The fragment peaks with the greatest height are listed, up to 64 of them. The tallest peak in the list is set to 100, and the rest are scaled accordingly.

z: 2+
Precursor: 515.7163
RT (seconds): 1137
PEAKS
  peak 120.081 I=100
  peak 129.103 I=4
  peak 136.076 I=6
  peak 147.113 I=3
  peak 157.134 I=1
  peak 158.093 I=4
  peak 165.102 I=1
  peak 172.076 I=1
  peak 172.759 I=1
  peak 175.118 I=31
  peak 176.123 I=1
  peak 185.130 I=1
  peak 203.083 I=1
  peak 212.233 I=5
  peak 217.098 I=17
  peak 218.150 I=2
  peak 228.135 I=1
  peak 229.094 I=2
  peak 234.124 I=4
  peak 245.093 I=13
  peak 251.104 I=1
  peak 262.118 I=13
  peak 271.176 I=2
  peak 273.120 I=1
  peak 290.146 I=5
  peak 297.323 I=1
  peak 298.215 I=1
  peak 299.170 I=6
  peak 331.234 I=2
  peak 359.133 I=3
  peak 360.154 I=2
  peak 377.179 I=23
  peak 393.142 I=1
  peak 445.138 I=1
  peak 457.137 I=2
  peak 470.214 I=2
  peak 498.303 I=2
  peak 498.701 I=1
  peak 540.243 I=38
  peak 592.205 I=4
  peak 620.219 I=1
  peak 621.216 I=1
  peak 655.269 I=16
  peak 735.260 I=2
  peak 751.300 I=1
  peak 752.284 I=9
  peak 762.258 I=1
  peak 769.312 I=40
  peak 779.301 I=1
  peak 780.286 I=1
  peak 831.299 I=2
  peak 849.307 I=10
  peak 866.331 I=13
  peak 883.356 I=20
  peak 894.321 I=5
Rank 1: FNNDYSDR (confident)
Calculated monoisotopic mass: 1029.4152 Da
Matched intensity: 80%
Cleavages seen: 7 of 7
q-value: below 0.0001
From protein: Tryptophan--tRNA ligase (trpS, Q57FN2)
Taxon: Brucella abortus
Order not fixed by the main ion series: none
Peaks accounted for:
175.118  y1
290.146  y2
377.179  y3
540.243  y4
655.269  y5
769.312  y6
883.356  y7
262.118  b2
158.093  y1-NH3
273.120  y2-NH3
360.154  y3-NH3
751.300  y6-H2O
752.284  y6-NH3
866.331  y7-NH3
245.093  b2-NH3
359.133  b3-NH3
234.124  a2
229.094  int NN
251.104  int YS
393.142  int NDY
120.081  imm(F)
136.076  imm(Y)
176.123  y1 isotope

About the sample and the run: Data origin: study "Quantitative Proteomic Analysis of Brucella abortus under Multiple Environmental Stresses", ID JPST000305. Sample origin: Brucella abortus. Recorded for this sample: strain: 104-M; material: cells. Enzyme: trypsin. Data were collected on Q Exactive.